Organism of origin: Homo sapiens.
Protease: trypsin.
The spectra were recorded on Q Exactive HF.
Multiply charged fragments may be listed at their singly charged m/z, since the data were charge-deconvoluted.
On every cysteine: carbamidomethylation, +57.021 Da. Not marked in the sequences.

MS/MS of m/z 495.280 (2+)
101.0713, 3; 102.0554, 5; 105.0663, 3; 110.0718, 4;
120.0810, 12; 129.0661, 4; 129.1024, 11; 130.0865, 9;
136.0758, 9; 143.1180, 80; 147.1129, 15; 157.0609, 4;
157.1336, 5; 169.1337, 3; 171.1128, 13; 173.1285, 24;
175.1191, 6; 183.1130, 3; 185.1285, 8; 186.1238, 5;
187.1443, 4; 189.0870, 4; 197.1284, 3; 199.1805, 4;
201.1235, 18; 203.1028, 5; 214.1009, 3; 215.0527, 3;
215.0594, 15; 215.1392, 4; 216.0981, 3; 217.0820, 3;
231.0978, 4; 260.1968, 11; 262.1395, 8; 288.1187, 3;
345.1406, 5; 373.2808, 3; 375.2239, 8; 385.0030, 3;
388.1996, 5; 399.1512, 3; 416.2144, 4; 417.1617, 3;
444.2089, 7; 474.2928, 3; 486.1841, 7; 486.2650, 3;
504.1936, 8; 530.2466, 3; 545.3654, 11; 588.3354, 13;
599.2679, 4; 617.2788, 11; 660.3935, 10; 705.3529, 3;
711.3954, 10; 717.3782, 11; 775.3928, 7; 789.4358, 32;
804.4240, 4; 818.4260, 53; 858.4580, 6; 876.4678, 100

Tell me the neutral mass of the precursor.
It is 988.545 Da, since (m/z − 1.00728) × 2 gives that value.

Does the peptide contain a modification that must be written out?
No, none to report.

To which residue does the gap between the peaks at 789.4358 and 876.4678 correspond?
The peaks are 87.0320 apart, matching serine (S) with residue mass 87.0320.

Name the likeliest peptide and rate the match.
1. ISEDTAILK	0.99

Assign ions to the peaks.
102.0554 E immonium, 129.1024 y1-H2O+, 130.0865 y1-NH3+, 147.1129 y1+, 173.1285 a2+, 183.1130 b2-H2O+, 201.1235 b2+, 260.1968 y2+, 288.1187 internal-DTA, 373.2808 y3+, 417.1617 internal-EDTA, 545.3654 y5+, 599.2679 b6-H2O+, 617.2788 b6+, 660.3935 y6+, 789.4358 y7+, 858.4580 y8-H2O+, 876.4678 y8+

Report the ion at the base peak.
The peak at m/z 876.4678 belongs to y8+, i.e. the last 8 residues (SEDTAILK), charge 1+.

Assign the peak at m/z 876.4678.
The ion at m/z 876.4678 is y8+, corresponding to the last 8 residues (SEDTAILK), charge 1+.

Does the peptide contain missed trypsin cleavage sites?
Zero.

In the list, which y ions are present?
y1, y2, y3, y5, y6, y7 and y8.